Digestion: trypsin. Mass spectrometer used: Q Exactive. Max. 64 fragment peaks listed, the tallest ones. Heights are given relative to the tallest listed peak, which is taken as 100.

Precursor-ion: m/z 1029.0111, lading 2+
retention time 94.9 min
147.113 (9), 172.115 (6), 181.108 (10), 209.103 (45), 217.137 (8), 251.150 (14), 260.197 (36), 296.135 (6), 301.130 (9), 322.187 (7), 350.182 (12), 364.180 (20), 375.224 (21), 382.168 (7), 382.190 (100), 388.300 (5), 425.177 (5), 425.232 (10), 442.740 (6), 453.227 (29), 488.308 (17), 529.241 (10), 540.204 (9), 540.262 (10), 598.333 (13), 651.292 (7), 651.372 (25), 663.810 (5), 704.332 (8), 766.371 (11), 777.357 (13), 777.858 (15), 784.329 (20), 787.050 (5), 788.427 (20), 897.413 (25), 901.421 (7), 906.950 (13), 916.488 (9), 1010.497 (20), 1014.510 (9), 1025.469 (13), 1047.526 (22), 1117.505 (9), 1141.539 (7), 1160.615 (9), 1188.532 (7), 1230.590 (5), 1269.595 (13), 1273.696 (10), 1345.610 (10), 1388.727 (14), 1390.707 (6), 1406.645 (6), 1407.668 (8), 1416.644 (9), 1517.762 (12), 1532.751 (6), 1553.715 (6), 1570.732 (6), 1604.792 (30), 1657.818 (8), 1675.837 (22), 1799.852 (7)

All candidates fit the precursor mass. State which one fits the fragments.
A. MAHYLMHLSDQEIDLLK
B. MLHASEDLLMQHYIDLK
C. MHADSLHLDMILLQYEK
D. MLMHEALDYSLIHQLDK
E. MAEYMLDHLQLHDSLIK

Option B, MLHASEDLLMQHYIDLK.

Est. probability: 0.99
Labelled peaks: 147.113 y1+; 260.197 y2+; 375.224 y3+; 488.308 y4+; 651.372 y5+; 788.427 y6+; 916.488 y7+; 1047.526 y8+; 1160.615 y9+; 1273.696 y10+; 1388.727 y11+; 1517.762 y12+; 1604.792 y13+; 1675.837 y14+; 906.950 y15++; 382.190 b3+; 453.227 b4+; 540.262 b5+; 784.329 b7+; 897.413 b8+; 1010.497 b9+; 1141.539 b10+; 1269.595 b11+; 1406.645 b12+; 1657.818 y14-H2O+; 364.180 b3-H2O+; 651.292 b6-H2O+; 217.137 a2+; 425.232 a4+; 181.108 HA-CO internal; 209.103 HA internal; 251.150 LH internal; 296.135 HAS internal; 301.130 HY internal; 322.187 LHA internal; 425.177 HASE internal; 529.241 HYID internal